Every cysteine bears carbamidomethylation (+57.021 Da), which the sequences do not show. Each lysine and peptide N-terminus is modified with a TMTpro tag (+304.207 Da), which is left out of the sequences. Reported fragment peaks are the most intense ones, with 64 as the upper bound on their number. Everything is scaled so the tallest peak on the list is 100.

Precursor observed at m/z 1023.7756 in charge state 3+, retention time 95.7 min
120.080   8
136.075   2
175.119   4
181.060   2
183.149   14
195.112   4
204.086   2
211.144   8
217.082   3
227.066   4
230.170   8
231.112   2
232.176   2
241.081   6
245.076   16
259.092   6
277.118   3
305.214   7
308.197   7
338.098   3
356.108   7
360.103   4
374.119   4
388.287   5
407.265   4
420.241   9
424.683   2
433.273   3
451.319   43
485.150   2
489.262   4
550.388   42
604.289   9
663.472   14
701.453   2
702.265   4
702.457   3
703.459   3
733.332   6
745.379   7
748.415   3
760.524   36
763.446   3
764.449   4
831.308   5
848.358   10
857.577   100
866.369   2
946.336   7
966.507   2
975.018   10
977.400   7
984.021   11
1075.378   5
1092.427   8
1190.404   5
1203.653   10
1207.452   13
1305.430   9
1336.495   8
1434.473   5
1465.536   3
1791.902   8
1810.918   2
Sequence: DS[+79.9663]DEDEDDEEEDEFEPPIVK
Posterior probability: 0.99
Precursor error: +0.2 ppm; Cleavages seen: 13 of 19; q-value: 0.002; From protein: Nucleolin (Ncl, P09405); Species: Mus musculus; Peptide ends: one end was not made by the enzyme; Order taken from the database: S2-D3, E10-E15
Matched peaks: y(1) 451.319, y(2) 550.388, y(3) 663.472, y(4) 760.524, y(5) 857.577, b(1) 420.241, b(3) 702.265, b(4) 831.308, b(5) 946.336, b(6) 1075.378, b(7) 1190.404, b(8) 1305.430, b(9) 1434.473, b(2)-98 489.262, b(3)-98 604.289, b(4)-98 733.332, b(5)-98 848.358, b(6)-98 977.400, b(7)-98 1092.427, b(8)-98 1207.452, b(9)-98 1336.495, b(10)-98 1465.536, int PI-28 183.149, int PP 195.112, int PI 211.144, int DE-28 217.082, int DE-18 227.066, int EE-18 241.081, int DE 245.076, int EE 259.092, int EF 277.118, int PPI 308.197, int EDE-18 356.108, int DED 360.103, int EDE 374.119, int PPIV 407.265, F immonium 120.080, intact tag 305.214

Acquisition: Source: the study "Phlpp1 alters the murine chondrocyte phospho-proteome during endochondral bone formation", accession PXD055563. The specimen is from Mus musculus. Sample conditions: material: chondrocytes; extract: phosphopeptide enriched (Fe-NTA); fraction: 03. Digest: trypsin. Acquired on Orbitrap Fusion Lumos.